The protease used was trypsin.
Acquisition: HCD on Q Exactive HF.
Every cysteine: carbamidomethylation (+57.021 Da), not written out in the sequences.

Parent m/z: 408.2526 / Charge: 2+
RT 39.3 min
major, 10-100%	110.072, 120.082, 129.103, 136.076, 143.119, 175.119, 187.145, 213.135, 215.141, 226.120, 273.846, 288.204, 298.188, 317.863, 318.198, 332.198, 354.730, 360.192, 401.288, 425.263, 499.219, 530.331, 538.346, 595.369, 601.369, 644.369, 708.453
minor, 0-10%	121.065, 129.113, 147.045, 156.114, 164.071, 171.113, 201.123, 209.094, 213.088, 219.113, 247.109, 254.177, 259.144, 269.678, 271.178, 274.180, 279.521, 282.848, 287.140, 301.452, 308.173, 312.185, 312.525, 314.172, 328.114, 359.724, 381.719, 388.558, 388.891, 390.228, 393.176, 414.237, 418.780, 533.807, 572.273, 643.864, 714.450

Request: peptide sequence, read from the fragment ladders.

For precursor m/z 408.2526 and charge 2+: neutral mass 814.491 Da.

The y series goes from the C-terminus, and its starting value is water plus a proton (19.018):
y1 175.119: +156.101 = R
y2 288.204: +113.085 = L/I
y3 401.288: +113.084 = L/I
y4 530.331: +129.043 = E
y5 601.369: +71.038 = A
y6 714.450: +113.081 = L/I
From the last y ion to the whole peptide (MH+): 101.05 = T

Peptide match TLAELIR; calc. mass 814.491 Da. Note that the steps do not separate L from I.

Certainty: 0.99
Peaks accounted for:
mz,ion
129.113,imm. R
175.119,y1
187.145,a2
215.141,b2
271.178,y2-NH3
288.204,y2
314.172,int. LAE
401.288,y3
530.331,y4
601.369,y5
714.450,y6